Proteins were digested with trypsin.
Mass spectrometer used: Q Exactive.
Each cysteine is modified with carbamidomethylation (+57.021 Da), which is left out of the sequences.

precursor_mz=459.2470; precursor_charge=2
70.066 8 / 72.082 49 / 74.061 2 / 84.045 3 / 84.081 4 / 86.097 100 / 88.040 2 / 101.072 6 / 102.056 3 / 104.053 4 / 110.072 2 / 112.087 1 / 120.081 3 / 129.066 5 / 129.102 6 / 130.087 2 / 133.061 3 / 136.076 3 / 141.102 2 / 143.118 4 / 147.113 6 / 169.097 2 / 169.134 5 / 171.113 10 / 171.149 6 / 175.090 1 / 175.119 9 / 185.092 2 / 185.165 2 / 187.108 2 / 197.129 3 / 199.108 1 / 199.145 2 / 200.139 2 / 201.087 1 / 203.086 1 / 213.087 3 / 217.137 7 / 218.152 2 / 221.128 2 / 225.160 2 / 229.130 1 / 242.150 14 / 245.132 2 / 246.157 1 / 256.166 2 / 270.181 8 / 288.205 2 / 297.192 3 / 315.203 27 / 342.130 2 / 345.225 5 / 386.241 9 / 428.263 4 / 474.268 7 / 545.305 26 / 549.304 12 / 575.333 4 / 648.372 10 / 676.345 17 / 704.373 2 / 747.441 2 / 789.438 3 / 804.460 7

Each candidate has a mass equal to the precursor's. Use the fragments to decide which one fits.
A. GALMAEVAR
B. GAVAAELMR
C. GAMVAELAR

Option A: GALMAEVAR. Matched b and y ions by option: 8 for A, 3 for B and 4 for C.

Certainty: near certain, 99%
Labelled peaks: y1 (175.12), y2 (246.16), y3 (345.23), y4 (474.27), y5 (545.31), y6 (676.35), b2 (129.07), b3 (242.15), y2-NH3 (229.13), a2 (101.07), internal MA-CO (175.09), internal AE (201.09), internal MA (203.09), internal LM-CO (217.14), internal LM (245.13), imm. V (72.08), imm. E-H2O (84.05), imm. L/I (86.10), imm. E (102.06), imm. M (104.05), imm. R-NH3 (112.09)
Another precursor seems to contribute: LGVVYAPAK (2+, m/z 459.28): y1 (147.11), b2 (171.11), y2 (218.15), b3 (270.18), y3 (315.20), y4 (386.24), y5 (549.30), y6 (648.37), y7 (747.44), y8 (804.46)